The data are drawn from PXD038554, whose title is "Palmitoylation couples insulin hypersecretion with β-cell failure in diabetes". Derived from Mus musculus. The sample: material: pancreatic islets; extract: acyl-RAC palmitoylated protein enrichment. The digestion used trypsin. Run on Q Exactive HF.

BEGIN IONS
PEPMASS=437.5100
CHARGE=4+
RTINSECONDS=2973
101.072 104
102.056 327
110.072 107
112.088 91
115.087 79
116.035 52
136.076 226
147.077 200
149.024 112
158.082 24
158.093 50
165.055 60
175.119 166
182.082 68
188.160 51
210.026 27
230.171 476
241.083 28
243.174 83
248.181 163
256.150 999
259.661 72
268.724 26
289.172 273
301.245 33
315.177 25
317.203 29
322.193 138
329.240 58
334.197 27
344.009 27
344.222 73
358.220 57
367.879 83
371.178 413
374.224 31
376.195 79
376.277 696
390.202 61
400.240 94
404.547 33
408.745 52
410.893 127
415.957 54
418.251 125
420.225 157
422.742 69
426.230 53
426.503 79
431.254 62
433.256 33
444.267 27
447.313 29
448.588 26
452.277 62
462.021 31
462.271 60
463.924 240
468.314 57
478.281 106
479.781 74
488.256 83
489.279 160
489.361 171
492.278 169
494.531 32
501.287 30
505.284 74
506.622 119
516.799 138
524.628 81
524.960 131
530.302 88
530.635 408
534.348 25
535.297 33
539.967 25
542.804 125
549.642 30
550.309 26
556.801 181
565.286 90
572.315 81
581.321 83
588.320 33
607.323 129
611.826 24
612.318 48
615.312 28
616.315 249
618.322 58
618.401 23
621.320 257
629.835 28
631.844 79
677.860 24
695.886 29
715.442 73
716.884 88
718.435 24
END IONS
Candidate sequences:
- (tmt)-VRTEEREQ(deam)IK(tmt) 98%
Modified residues: a TMT 6/10/11-plex tag on the N-terminus, deamidation on Q8 and a TMT 6/10/11-plex tag on K10
Explained intensity: 32%
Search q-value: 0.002
Observed mass: 1746.011 Da
Residues the ladder does not order: none
Annotated peaks:
- 102.06: imm E
- 112.09: imm R-NH3
- 230.17: cleaved tag
- 243.17: b2^2
- 301.25: a1
- 329.24: b1
- 334.20: b6^3
- 358.22: b4^2
- 374.22: y4^2
- 376.28: y1
- 420.23: b8^3
- 422.74: b5^2
- 433.26: parent-NH3^4
- 452.28: y5^2
- 468.31: b2-NH3
- 489.36: y2
- 492.28: b6-NH3^2
- 516.80: y6^2
- 556.80: b7-NH3^2
- 572.32: y7-H2O^2
- 581.32: y7^2
- 618.40: y3
- 621.32: b8-NH3^2
- 629.84: b8^2
- 631.84: y8^2
- 677.86: b9-NH3^2